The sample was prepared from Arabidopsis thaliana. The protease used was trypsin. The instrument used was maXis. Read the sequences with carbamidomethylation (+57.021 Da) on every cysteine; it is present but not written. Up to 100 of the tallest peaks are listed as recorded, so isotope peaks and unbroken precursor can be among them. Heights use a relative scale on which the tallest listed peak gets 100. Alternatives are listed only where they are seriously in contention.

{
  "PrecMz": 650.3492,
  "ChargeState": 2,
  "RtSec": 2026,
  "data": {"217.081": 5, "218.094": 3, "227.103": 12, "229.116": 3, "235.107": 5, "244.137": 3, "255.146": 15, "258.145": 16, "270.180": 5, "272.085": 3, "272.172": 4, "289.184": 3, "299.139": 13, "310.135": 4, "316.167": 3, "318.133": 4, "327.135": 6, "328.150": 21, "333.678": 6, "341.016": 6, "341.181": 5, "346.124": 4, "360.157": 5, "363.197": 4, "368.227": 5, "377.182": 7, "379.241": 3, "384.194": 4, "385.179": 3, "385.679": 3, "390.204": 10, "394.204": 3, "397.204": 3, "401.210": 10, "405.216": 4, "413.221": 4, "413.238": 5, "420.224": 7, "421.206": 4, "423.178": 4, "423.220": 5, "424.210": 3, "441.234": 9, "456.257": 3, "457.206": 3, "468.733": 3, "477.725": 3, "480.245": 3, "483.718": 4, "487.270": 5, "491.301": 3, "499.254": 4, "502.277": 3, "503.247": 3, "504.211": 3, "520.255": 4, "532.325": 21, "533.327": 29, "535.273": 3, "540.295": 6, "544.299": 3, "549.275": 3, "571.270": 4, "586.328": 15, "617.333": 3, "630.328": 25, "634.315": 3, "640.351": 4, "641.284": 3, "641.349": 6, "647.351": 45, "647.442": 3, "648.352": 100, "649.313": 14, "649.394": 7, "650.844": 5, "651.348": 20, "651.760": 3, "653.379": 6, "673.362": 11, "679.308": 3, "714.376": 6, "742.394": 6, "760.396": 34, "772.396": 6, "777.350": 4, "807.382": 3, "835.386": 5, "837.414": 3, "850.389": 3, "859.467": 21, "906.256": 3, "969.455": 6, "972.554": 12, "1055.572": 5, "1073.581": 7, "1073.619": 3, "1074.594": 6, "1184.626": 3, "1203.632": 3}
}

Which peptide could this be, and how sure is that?
PETLVSSGKPER
Confidence in the match: firm

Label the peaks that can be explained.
[(401.210, "y3 +PER"), (586.328, "y5 +GK"), (673.362, "y6 +S"), (760.396, "y7 +S"), (859.467, "y8 +V"), (972.554, "y9 +L"), (1073.581, "y10 +T"), (227.103, "b2 +PE"), (328.150, "b3 +T"), (441.234, "b4 +L"), (540.295, "b5 +V"), (714.376, "b7 +SS"), (384.194, "y3-17"), (742.394, "y7-18"), (1055.572, "y10-18"), (1184.626, "y11-18"), (310.135, "b3-18"), (423.220, "b4-18"), (413.238, "a4"), (641.349, "parent-18^2")]

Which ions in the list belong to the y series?
y3, y5, y6, y7, y8, y9 and y10.

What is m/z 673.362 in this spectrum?
The ion at m/z 673.362 is y6, corresponding to the last 6 residues (SGKPER), charge 1+.